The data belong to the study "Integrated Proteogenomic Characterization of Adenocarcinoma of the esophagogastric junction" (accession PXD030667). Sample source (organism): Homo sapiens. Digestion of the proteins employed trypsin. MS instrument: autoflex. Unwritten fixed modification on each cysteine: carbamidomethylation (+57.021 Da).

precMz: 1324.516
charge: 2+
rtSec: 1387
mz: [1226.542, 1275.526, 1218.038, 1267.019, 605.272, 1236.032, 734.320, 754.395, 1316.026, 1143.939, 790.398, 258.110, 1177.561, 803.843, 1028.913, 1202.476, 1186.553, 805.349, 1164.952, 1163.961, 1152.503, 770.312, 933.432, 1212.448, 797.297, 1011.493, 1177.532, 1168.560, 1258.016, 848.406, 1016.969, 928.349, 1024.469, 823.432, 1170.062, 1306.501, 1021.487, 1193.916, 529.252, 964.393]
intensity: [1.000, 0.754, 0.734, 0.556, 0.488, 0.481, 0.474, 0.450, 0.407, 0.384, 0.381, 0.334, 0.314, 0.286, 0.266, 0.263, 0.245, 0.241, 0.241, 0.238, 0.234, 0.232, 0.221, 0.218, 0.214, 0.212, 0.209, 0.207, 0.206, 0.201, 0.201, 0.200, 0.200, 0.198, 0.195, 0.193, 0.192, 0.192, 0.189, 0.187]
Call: none found